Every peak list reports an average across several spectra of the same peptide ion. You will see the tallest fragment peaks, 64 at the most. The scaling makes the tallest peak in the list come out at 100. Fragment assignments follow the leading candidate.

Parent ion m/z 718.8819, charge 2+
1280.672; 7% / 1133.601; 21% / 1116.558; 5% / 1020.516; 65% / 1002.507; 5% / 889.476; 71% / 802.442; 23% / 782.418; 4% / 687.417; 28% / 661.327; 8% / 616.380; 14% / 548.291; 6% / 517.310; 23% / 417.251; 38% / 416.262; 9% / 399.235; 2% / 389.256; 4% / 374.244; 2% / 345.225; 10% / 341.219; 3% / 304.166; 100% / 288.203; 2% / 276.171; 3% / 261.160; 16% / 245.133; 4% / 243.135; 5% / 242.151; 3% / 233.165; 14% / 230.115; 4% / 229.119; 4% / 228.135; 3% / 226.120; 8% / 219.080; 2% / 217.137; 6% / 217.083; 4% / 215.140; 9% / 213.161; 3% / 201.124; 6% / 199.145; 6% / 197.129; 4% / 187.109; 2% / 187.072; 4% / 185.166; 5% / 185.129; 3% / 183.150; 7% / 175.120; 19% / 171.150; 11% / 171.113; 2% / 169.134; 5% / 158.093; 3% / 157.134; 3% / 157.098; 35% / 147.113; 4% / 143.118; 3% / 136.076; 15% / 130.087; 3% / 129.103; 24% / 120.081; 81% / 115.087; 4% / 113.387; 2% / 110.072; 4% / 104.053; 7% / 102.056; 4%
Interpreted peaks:
304.166 b2+
120.081 imm. F
889.476 y9+
1020.516 y10+
417.251 b3+
157.098 b1+
687.417 y7+
129.103 a1+
517.310 y5+
802.442 y8+
1133.601 y11+
175.120 y1+
261.160 internal-FL
233.165 internal-FL-CO
616.380 y6+
345.225 y3+
416.262 y4+
1280.672 y12+
104.053 imm. M
548.291 b4+
217.137 internal-LM-CO
201.124 internal-VT
1002.507 y10-H2O+
389.256 a3+
187.072 internal-DA
245.133 internal-LM
230.115 internal-TAG
276.171 a2+
143.118 internal-AV-CO
158.093 y1-NH3+
242.151 internal-AGL
171.113 internal-AV
288.203 y2+
219.080 internal-MS
Best hit: [+43.0058]-LFLMSDAVTAGLR
Probability: 0.99
Modified residues: carbamylation on the N-terminus; Molecular formula: C63H105N17O19S; Calculated mass: 1435.7493 Da; Share of listed intensity explained: 82%; Bond coverage: 12 of 12; Residues whose order the peaks leave open: none

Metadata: The sample comes from Escherichia coli. Note that fragmentation was by HCD.